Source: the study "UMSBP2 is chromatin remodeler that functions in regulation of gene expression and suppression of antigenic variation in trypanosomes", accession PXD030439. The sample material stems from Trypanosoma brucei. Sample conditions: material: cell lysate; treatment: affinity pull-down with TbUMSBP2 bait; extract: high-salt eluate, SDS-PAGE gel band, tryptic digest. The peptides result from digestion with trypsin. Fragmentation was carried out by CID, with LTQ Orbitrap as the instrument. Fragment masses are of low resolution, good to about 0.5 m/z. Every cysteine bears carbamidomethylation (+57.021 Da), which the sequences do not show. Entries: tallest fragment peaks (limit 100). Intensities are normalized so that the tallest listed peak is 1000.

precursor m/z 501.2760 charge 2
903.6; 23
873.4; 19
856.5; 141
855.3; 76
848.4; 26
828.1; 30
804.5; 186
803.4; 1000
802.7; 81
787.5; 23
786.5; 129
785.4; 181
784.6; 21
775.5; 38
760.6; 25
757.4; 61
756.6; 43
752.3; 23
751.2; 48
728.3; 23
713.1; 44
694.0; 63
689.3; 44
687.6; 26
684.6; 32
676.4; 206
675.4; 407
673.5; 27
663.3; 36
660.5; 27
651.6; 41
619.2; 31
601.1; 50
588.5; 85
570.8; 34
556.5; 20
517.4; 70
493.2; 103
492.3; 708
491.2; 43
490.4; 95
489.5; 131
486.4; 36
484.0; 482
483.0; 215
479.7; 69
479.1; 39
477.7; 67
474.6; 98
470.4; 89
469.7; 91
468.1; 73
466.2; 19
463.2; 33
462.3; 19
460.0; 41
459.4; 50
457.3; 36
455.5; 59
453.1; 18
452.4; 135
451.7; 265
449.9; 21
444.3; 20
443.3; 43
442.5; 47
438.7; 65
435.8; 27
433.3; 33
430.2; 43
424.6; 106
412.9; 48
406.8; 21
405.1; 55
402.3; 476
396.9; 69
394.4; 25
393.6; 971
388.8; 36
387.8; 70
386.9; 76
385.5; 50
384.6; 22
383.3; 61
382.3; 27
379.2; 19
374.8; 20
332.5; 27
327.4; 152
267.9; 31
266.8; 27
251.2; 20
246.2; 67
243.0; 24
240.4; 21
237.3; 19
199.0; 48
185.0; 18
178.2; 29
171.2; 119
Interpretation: VVQYEHVK
Estimated confidence: very high, 99%
Calculated mass: 1000.5342 Da; Precursor mass error: +3.3 ppm; Backbone bonds with an ion: 5 of 7; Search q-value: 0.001; Protein: Retrotransposon hot spot (RHS) protein, putative (3B10.125, D7SGA2); Residues: 372-379; Residues the ladder does not order: Y4-E5, V7-K8
Ion assignments: 171.2 = a2; 246.2 = y2; 327.4 = b3; 383.3 = y3; 402.3 = y6^2; 451.7 = y7^2; 492.3 = parent-H2O^2; 675.4 = y5; 676.4 = y5 M+1; 785.4 = y6-H2O; 803.4 = y6; 804.5 = y6 M+1